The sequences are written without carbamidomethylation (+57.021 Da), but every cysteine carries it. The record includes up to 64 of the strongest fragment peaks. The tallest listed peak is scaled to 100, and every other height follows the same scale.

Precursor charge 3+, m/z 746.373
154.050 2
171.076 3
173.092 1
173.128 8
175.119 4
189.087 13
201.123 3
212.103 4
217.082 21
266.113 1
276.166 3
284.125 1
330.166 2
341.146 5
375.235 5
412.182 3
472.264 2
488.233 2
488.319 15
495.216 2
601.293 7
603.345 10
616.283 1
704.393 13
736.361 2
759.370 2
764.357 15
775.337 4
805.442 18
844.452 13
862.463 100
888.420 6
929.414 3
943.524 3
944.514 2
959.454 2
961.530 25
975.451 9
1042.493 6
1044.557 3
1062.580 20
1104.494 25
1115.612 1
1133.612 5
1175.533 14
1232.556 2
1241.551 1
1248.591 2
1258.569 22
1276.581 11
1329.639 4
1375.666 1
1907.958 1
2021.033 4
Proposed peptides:
#1 SEIDRYPNEATVGTTDIVTR, 0.99
PTMs: none
Share of listed intensity explained: 90%
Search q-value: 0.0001
Protein: Small ribosomal subunit protein eS8 (rps8e, A0A060HMZ5)
Taxon: Nitrososphaera viennensis
Order not fixed by the main ion series: S1-E2, D4-R5, P7-N8
Fragment ions:
862.463	y8
1104.494	b9
961.530	y9
1258.569	b11-H2O
217.082	b2
1062.580	y10
805.442	y7
488.319	y4
764.357	b6
1175.533	b10
189.087	a2
704.393	y6
844.452	y8-H2O
1276.581	b11
603.345	y5
975.451	b8
173.128	TV-CO internal
601.293	b5
375.235	y3
341.146	PNE internal
1133.612	y11
2021.033	y18
175.119	y1
212.103	PN internal
276.166	y2
201.123	TV internal
943.524	y9-H2O
412.182	PNEA internal
736.361	a6
488.233	b8++
330.166	b3
944.514	y9-NH3
472.264	y9-H2O++
1248.591	a11
1907.958	y17
1115.612	y11-H2O
173.092	AT internal

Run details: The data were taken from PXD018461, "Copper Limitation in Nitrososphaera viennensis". Organism(s): Nitrososphaera viennensis EN76. Conditions of this sample: strain: EN76; material: cells; treatment: copper limitation (TETA chelator); time: 13 days; extract: TRIzol protein extract. Protein cleavage by trypsin. The mass spectrometer used for acquisition was Q Exactive Plus. These are deconvoluted peaks, so an ion of higher charge, the precursor included, can appear at its 1+ m/z.